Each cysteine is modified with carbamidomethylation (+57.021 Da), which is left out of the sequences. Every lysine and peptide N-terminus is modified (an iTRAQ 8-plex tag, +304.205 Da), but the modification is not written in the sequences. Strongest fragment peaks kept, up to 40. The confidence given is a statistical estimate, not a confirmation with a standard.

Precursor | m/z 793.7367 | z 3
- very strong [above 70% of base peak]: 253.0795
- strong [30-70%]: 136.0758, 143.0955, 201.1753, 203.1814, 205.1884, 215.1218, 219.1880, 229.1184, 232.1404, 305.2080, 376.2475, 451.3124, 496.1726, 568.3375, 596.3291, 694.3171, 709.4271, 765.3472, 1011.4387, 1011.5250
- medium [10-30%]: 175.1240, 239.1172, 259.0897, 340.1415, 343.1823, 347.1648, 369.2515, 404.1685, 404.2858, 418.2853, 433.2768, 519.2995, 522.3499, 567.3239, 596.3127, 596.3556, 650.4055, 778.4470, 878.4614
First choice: AGYLSTNTQQFVAAFEDGR
Probability: 99%
Other contenders: none
Mods: only the fixed ones
Formula: C98[13C]7H159N28[15N]O34
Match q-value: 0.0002
From protein: Plexin-B2 (Plxnb2, A6K7K6)
Measured neutral mass: 2378.188 Da
Assigned peaks: 568.3375 (a3); 376.2475 (b1); 232.1404 (y2); 1011.5250 (b7); 765.3472 (y7); 136.0758 (immonium Y); 596.3291 (b3); 305.2080 (cleaved tag); 694.3171 (y6); 709.4271 (b4); 347.1648 (y3); 778.4470 (b5-H2O); 433.2768 (b2)

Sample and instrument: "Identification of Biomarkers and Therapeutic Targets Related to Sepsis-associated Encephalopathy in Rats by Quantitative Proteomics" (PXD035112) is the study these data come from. The sample was prepared from Rattus norvegicus. Whole brains (3 pooled per tube) lysed in SDS buffer, reduced, alkylated, trypsin digested, iTRAQ 8-plex labelled, high-pH reversed-phase fractionated into 12 fractions, nano-LC C18 with data-dependent acquisition on a TripleTOF 5600. The sample: strain: Sprague-Dawley; material: whole brain tissue; time: 24 h after surgery; mixed groups: cecal ligation and puncture sepsis and sham surgery. The protein sample was treated with trypsin for digestion. Source instrument: TripleTOF 5600.